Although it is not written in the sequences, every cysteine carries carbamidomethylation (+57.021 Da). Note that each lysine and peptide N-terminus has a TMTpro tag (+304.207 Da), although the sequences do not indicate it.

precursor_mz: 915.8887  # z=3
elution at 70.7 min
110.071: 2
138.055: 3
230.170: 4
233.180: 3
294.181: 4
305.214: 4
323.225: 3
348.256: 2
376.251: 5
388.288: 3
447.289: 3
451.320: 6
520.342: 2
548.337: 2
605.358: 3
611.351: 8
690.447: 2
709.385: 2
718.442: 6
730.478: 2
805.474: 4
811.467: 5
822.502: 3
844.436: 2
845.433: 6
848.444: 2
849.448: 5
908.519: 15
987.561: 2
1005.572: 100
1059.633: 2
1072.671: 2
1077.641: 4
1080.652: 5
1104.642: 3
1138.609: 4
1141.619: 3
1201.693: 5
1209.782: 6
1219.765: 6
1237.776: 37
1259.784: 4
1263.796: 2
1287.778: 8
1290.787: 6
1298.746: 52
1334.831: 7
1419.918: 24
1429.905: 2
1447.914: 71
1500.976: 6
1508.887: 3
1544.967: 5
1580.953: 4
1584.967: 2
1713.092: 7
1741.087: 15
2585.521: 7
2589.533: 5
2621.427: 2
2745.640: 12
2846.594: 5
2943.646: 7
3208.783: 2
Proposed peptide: AATGISKPLPPVPPSICK
Confidence in the match: 0.99
Modifications: only the fixed ones; Elemental formula: C107[13C]21H216N24[15N]6O32S; Theoretical neutral mass: 2744.6444 Da; Share of listed intensity explained: 79%; Backbone bonds with an ion: 16 of 17; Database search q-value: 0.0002; Protein: MAP kinase-activating death domain protein (Madd, O08873); Location: 730-747; Precursor neutral mass: 2744.644 Da; Order not fixed by the main ion series: S15-I16
Annotated peaks:
110.071: 2 "n/a"
138.055: 3 "n/a"
230.170: 4 "n/a"
233.180: 3 "n/a"
294.181: 4 "PPV internal"
305.214: 4 "intact tag"
323.225: 3 "n/a"
348.256: 2 "a1"
376.251: 5 "b1"
388.288: 3 "n/a"
447.289: 3 "b2"
451.320: 6 "y1"
520.342: 2 "a3"
548.337: 2 "b3"
605.358: 3 "b4"
611.351: 8 "y2"
690.447: 2 "a5"
709.385: 2 "n/a"
718.442: 6 "b5"
730.478: 2 "ISKP internal"
805.474: 4 "b6"
811.467: 5 "y4"
822.502: 3 "n/a"
844.436: 2 "n/a"
845.433: 6 "n/a"
848.444: 2 "n/a"
849.448: 5 "n/a"
908.519: 15 "y5"
987.561: 2 "y6-H2O"
1005.572: 100 "y6"
1059.633: 2 "n/a"
1072.671: 2 "n/a"
1077.641: 4 "n/a"
1080.652: 5 "n/a"
1104.642: 3 "y7"
1138.609: 4 "n/a"
1141.619: 3 "n/a"
1201.693: 5 "y8"
1209.782: 6 "a7"
1219.765: 6 "b7-H2O"
1237.776: 37 "b7"
1259.784: 4 "n/a"
1263.796: 2 "n/a"
1287.778: 8 "n/a"
1290.787: 6 "n/a"
1298.746: 52 "y9"
1334.831: 7 "b8"
1419.918: 24 "a9"
1429.905: 2 "b9-H2O"
1447.914: 71 "b9"
1500.976: 6 "n/a"
1508.887: 3 "y11"
1544.967: 5 "b10"
1580.953: 4 "n/a"
1584.967: 2 "n/a"
1713.092: 7 "a12"
1741.087: 15 "b12"
2585.521: 7 "n/a"
2589.533: 5 "n/a"
2621.427: 2 "n/a"
2745.640: 12 "precursor"
2846.594: 5 "n/a"
2943.646: 7 "n/a"
3208.783: 2 "n/a"

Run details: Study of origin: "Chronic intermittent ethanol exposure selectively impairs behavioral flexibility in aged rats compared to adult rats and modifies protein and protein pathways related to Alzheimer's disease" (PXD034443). The specimen is from Rattus norvegicus. Sample details: material: hippocampus; time: aged (70 weeks old at start); tmt mix: ethanol gavage and water gavage rats; fraction: 21. Protease for the digest: trypsin. Data acquired on Q Exactive HF.